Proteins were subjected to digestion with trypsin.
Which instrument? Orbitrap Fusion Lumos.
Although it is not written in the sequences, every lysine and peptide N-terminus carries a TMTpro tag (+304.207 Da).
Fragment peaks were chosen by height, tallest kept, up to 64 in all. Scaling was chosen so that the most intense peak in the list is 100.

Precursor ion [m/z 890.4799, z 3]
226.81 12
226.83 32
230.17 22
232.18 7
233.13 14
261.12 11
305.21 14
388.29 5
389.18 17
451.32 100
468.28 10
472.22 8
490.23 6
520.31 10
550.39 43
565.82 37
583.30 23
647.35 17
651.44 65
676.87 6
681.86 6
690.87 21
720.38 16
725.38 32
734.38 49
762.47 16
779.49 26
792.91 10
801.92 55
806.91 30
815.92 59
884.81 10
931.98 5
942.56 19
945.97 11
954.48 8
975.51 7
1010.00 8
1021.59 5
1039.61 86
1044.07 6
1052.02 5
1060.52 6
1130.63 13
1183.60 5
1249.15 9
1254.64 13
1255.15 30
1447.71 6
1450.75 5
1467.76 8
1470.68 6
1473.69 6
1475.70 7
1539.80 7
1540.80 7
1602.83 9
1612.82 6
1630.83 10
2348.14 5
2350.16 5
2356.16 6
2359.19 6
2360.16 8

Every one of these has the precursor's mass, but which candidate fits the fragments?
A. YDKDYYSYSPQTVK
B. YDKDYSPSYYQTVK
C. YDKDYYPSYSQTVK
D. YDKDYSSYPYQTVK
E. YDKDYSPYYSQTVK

Answer D: YDKDYSSYPYQTVK. b and y ion matches: 14 for A, 16 for B, 14 for C, 22 for D and 15 for E.

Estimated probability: 0.99
Fragment matches: 233.13 (internal YP-CO) | 261.12 (internal YP) | 305.21 (whole tag) | 389.18 (internal PYQ) | 451.32 (y1) | 468.28 (b1) | 490.23 (internal PYQT) | 520.31 (y6(2+)) | 550.39 (y2) | 565.82 (b4(2+)) | 583.30 (b2) | 647.35 (b5(2+)) | 651.44 (y3) | 681.86 (b6-H2O(2+)) | 690.87 (b6(2+)) | 725.38 (b7-H2O(2+)) | 734.38 (b7(2+)) | 762.47 (y4-NH3) | 779.49 (y4) | 806.91 (b8-H2O(2+)) | 815.92 (b8(2+)) | 884.81 (p-NH3(3+)) | 942.56 (y5) | 945.97 (b10(2+)) | 1010.00 (b11(2+)) | 1021.59 (y6-H2O) | 1039.61 (y6) | 1044.07 (y12(2+)) | 1052.02 (b12-NH3(2+)) | 1060.52 (b12(2+)) | 1130.63 (b4) | 1467.76 (b7) | 1539.80 (y10) | 1540.80 (y10 iso1) | 1602.83 (a8) | 1612.82 (b8-H2O) | 1630.83 (b8)